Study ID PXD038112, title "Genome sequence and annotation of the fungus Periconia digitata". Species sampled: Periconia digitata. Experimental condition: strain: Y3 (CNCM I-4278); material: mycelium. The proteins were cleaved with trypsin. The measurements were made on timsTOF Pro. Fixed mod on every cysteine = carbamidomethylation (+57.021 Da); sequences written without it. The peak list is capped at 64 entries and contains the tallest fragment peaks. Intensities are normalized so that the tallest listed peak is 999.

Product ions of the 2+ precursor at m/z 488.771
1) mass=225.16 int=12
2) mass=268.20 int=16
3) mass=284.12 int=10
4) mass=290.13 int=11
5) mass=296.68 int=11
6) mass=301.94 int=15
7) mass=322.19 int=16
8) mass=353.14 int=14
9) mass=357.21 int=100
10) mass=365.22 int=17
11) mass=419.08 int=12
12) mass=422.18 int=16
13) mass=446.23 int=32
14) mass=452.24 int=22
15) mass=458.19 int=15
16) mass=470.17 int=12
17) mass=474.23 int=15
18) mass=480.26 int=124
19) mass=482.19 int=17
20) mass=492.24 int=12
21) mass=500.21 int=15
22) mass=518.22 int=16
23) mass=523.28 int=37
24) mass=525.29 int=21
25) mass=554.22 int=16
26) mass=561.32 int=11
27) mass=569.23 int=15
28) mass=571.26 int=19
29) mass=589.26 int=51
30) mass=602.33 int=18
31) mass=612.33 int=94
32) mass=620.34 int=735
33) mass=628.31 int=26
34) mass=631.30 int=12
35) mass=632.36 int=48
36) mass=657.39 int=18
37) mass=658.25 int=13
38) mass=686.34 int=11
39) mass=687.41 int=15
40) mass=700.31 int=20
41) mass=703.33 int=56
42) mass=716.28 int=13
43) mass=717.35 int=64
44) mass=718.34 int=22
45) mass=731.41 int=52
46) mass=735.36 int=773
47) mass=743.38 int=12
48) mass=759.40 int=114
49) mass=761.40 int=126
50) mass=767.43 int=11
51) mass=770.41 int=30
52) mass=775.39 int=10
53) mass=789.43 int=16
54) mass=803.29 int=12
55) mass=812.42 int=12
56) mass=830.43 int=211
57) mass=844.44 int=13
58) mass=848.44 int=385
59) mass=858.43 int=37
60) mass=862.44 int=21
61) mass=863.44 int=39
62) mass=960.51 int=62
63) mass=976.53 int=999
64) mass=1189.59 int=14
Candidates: {"KIDPASFAK": 0.99}
Mods: none; Elemental formula: C45H73N11O13; Share of listed intensity explained: 58%; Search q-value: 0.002; Species: Periconia digitata; Neutral mass: 975.527 Da; Order not fixed by the main ion series: none
Ions assigned:
m/z 735.36: y7
m/z 620.34: y6
m/z 848.44: y8
m/z 830.43: b8
m/z 480.26: parent-NH3++
m/z 759.40: b7
m/z 357.21: b3
m/z 612.33: b6
m/z 717.35: y7-H2O
m/z 523.28: y5
m/z 452.24: y4
m/z 718.34: y7-NH3
m/z 525.29: b5
m/z 602.33: y6-H2O
m/z 365.22: y3
m/z 474.23: int PASFA
m/z 225.16: b2-NH3
m/z 812.42: b8-H2O
m/z 284.12: int DPA